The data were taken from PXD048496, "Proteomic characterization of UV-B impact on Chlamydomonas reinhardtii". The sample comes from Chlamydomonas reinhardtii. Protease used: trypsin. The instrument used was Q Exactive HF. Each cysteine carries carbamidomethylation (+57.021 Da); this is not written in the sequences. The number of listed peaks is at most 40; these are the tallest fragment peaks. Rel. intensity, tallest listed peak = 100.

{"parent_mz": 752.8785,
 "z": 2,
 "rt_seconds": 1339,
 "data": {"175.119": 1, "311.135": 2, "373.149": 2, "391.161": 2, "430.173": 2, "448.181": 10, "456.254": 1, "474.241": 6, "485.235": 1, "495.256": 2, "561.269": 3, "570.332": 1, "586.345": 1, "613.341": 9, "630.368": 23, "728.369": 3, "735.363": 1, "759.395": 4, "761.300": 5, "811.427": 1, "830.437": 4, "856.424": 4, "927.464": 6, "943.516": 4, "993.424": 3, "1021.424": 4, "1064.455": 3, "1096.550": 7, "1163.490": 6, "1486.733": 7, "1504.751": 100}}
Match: [+27.9949]-FSQGLAQDPTTRR 40%; alternatively another sequence or form 60%
Measured neutral mass: 1503.742 Da
Peak identities: y1 at 175.119, b3-H2O at 373.149, b3 at 391.161, b4-H2O at 430.173, b4 at 448.181, int(PTTR) at 456.254, b5 at 561.269, y5-NH3 at 613.341, y5 at 630.368, y6-NH3 at 728.369, y7-NH3 at 856.424, y8-NH3 at 927.464, precursor at 1504.751